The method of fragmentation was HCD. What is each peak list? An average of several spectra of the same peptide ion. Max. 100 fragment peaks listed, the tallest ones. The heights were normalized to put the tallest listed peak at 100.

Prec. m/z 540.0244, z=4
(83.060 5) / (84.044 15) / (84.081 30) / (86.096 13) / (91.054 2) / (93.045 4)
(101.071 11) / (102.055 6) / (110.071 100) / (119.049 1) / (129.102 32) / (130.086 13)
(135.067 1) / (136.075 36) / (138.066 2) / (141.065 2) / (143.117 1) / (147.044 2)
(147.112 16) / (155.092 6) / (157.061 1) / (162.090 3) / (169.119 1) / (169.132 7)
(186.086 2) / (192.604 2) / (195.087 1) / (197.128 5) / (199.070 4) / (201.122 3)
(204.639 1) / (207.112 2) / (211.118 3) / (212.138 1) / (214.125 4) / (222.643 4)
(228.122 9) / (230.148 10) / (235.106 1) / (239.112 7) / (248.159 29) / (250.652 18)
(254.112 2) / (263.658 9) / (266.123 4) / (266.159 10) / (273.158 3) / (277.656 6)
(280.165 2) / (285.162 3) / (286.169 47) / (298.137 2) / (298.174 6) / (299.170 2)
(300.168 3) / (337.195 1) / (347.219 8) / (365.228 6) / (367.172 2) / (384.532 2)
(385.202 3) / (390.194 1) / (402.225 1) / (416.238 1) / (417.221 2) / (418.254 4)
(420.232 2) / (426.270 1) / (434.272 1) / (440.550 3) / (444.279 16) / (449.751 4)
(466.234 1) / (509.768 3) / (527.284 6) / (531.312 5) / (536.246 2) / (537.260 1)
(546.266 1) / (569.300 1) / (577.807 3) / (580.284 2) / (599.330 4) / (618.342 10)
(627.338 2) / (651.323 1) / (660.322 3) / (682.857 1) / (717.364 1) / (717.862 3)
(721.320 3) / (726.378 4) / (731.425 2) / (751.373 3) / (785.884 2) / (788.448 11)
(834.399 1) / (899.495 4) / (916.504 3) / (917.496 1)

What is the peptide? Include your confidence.
HK[Oxidation]VYAC[Carbamidomethyl]EVTHQGLSSPVTK
Certainty: very high, 99%
Not ruled out: -

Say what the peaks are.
[(84.044, "imm(E-H2O)"), (84.081, "imm(K-NH3)"), (86.096, "imm(L/I)"), (101.071, "imm(Q)"), (102.055, "imm(E)"), (110.071, "imm(H)"), (129.102, "y1-H2O"), (130.086, "y1-NH3"), (136.075, "imm(Y)"), (147.112, "y1"), (169.132, "internal PV-CO"), (186.086, "internal QG"), (197.128, "internal PV"), (201.122, "internal VT"), (207.112, "internal YA-CO"), (211.118, "internal TH-CO"), (222.643, "y4++"), (230.148, "y2-H2O"), (235.106, "internal YA"), (239.112, "internal TH"), (248.159, "y2"), (266.123, "internal HQ"), (266.159, "y5++"), (280.165, "internal PVT-H2O"), (298.174, "internal PVT"), (299.170, "internal QGL"), (367.172, "internal THQ"), (385.202, "internal LSSP"), (426.270, "y4-H2O"), (444.279, "y4"), (449.751, "y9-H2O++"), (466.234, "internal VTHQ"), (527.284, "y10++"), (531.312, "y5"), (569.300, "y11-NH3++"), (577.807, "y11++"), (618.342, "y6"), (627.338, "y12++"), (682.857, "y13-H2O++"), (731.425, "y7"), (788.448, "y8"), (916.504, "y9"), (917.496, "y9 M+1")]